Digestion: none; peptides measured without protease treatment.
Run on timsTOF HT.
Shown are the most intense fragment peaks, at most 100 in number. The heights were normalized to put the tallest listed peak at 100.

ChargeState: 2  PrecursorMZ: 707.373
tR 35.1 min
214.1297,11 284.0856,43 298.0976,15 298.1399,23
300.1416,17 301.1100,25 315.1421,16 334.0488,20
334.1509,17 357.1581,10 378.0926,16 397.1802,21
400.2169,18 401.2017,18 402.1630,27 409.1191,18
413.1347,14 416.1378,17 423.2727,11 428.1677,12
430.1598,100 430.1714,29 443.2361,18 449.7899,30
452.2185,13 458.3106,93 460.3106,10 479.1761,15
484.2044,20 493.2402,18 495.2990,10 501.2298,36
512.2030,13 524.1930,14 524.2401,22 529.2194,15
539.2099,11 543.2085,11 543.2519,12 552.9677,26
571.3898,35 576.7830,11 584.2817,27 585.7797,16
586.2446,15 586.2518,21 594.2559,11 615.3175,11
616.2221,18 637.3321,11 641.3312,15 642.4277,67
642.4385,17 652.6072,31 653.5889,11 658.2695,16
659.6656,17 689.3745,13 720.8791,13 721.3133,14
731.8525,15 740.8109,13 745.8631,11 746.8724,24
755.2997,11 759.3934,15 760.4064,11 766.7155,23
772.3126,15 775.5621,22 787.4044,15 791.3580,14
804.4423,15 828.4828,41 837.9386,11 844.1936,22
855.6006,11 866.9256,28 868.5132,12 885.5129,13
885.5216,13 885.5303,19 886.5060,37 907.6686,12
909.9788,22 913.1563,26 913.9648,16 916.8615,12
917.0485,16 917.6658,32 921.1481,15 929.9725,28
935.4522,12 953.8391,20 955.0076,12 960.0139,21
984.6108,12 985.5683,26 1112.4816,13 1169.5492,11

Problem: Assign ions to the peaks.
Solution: 458.31 y4; 571.39 y5 +L; 642.43 y6 +A; 828.48 y8 +GE; 885.51 y9 +G; 301.11 b3 +NAD; 430.16 b4 +E; 529.22 b5 +V; 586.24 b6 +G; 772.31 b8 +GE; 1169.55 b12; 641.33 y13-H2O^2; 284.09 b3-NH3; 413.13 b4-NH3; 512.20 b5-NH3; 402.16 a4; 501.23 a5

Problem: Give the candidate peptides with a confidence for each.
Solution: {"NADEVGGEALGRLL": 0.99}

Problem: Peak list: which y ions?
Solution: y4, y5, y6, y8 and y9.

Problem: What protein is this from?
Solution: Beta-globin (Hbb-bs, A8DUK4), residues 20 to 33.